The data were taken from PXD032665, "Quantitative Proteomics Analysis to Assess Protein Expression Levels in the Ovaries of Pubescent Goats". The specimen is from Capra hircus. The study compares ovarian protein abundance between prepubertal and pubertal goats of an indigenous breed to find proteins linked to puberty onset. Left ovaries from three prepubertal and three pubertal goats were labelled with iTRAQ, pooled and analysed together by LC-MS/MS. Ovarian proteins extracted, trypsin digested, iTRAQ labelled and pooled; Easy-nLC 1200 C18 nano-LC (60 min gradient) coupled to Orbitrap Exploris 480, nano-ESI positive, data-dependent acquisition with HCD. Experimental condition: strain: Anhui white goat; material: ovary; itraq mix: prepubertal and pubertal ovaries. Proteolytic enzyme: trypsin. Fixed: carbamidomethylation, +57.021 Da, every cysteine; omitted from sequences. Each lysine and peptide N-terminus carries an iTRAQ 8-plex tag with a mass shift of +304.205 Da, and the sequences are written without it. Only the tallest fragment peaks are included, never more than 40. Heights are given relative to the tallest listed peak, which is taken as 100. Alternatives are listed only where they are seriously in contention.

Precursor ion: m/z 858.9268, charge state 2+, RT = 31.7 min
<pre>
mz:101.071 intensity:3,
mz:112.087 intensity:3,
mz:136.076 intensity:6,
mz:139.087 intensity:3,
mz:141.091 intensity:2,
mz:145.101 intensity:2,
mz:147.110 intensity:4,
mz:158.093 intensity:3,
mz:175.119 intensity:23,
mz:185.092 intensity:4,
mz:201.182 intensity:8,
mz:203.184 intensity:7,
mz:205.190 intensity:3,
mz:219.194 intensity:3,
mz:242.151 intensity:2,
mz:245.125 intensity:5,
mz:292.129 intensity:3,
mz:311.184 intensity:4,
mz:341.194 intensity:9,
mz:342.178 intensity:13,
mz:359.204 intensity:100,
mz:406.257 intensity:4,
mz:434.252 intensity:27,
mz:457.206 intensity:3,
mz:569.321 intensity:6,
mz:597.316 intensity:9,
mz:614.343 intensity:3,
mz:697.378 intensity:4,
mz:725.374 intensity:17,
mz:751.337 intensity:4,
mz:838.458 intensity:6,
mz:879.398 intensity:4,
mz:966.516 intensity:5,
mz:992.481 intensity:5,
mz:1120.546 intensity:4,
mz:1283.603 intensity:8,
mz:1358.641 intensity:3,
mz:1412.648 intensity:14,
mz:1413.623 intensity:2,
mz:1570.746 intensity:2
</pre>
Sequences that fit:
* EYQLQYNDPSR (0.99)
Mods: only the fixed ones
Elemental formula: C68[13C]7H113N20[15N]O25
Bond coverage: 7 of 10
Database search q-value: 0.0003
Measured neutral mass: 1715.839 Da
Residues the ladder does not order: Y6-D8, P9-S10
Peak assignments:
mz,ion
359.204,y3
434.252,b1
175.119,y1
725.374,b3
342.178,y3-NH3
597.316,b2
341.194,y3-H2O
1283.603,y10
838.458,b4
136.076,immonium Y
569.321,a2
966.516,b5
992.481,y8
245.125,y2-NH3
879.398,y7
1120.546,y9
751.337,y6
185.092,PS internal
406.257,a1
697.378,a3
292.129,YQ internal
158.093,y1-NH3
112.087,immonium R-NH3
457.206,y4-NH3
101.071,immonium Q
1358.641,b8
242.151,QL internal